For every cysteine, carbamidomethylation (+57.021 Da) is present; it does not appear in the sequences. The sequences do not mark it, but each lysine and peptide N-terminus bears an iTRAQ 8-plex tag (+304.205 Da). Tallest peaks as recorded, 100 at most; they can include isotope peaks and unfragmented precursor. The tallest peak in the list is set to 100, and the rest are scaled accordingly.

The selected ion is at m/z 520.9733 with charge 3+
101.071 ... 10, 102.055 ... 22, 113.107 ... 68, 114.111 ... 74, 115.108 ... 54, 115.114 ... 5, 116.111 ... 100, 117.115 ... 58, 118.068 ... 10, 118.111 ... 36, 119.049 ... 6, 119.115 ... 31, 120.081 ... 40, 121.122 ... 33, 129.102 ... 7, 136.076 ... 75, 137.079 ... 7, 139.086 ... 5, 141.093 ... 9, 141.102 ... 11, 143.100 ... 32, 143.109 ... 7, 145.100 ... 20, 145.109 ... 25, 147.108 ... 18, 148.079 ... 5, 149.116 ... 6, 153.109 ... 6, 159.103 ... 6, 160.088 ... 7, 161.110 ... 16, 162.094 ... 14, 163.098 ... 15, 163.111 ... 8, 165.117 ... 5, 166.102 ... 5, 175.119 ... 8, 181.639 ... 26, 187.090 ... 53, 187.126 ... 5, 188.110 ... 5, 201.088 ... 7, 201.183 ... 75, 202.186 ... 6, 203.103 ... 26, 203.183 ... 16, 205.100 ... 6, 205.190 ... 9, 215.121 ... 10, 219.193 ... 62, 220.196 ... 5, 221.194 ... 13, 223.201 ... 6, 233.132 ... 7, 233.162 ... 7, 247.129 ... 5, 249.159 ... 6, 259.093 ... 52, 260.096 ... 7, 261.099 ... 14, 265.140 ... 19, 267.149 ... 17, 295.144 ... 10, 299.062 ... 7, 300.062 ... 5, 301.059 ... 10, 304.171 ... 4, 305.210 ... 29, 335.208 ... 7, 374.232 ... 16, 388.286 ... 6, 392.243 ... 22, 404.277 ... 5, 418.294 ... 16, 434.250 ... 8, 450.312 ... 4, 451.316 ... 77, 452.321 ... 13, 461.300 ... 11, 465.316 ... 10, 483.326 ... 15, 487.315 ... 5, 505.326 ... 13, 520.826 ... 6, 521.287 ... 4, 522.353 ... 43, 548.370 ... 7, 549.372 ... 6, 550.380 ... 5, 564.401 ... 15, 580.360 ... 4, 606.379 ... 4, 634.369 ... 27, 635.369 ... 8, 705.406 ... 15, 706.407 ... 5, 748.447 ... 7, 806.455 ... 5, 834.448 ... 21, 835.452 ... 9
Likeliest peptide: SIEAEYLK
Posterior probability: 99%
Modified residues: only the fixed ones
Formula: C57[13C]14H117N15[15N]2O21
Theoretical neutral mass: 1559.9020 Da
Error: -2.5 ppm
Share of listed intensity explained: 46%
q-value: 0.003
Order taken from the database: none
Ion assignments: tag reporter = 116.111, y1 = 451.316, imm. Y = 136.076, tag reporter = 114.111, tag reporter = 113.107, tag reporter = 117.115, tag reporter = 115.108, tag reporter = 118.111, tag reporter = 121.122, tag reporter = 119.115, whole tag = 305.210, b3 = 634.369, imm. E = 102.055, b1 = 392.243, b5 = 834.448, b4 = 705.406, y2 = 564.401, y1 isotope = 452.321, b2 = 505.326, b5 isotope = 835.452, b3 isotope = 635.369, imm. Y isotope = 137.079, tag reporter = 115.114, b2-H2O = 487.315, a5 = 806.455, b4 isotope = 706.407, a3 = 606.379

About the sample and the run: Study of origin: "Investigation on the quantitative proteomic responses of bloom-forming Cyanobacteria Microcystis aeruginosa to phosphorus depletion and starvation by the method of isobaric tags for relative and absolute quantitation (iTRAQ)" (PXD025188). Material from Microcystis aeruginosa was analysed. The sample was digested using trypsin. These are HCD spectra acquired on Q Exactive HF.